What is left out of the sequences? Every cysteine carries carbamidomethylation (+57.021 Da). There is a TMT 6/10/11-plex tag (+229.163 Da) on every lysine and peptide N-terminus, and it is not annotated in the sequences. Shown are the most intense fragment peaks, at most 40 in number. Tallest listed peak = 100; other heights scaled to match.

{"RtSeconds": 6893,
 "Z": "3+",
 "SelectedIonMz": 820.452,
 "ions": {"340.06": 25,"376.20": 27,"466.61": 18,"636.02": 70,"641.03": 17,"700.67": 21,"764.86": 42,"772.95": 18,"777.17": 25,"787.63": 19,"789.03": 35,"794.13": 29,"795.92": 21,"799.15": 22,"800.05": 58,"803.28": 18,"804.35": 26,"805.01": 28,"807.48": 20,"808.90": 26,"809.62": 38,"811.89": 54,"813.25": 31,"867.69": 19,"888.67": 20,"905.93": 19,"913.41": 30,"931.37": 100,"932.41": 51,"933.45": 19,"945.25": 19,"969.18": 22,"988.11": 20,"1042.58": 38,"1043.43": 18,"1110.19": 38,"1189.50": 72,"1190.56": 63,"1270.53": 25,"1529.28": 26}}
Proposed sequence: QVLATGQDFPLEPVEETK
Probability correct: 90%
Mods: only the fixed ones | Molecular formula: C105[13C]8H181N23[15N]2O35 | Theoretical neutral mass: 2458.3361 Da | Intensity explained: 49% | Cleavages seen: 6 of 17 | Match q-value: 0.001
Peak labels:
mz,ion
376.20,y1 +K
931.37,y6
466.61,y6(2+)
1270.53,y9 +PLE
636.02,y9(2+)
945.25,y15(2+)
799.15,b6
1189.50,b9 +QDF
764.86,b12(2+) +PLE
813.25,b13(2+) +P
913.41,y6-H2O
804.35,b13-H2O(2+)
1042.58,b17(2+) or b8
932.41,y6 M+1
1190.56,b9 M+1

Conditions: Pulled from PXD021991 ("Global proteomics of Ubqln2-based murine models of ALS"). Species listed for the study: Homo sapiens and Mus musculus. Sample details: material: hippocampus; tmt channels: Ubqln2 knockout and wild type littermates mixed; method: TMT10-plex SPS-MS3, Orbitrap Fusion; fraction: 1. Enzymatic digestion was performed using trypsin. Fragmentation mode: CID. Fragment tolerance: 0.5 m/z.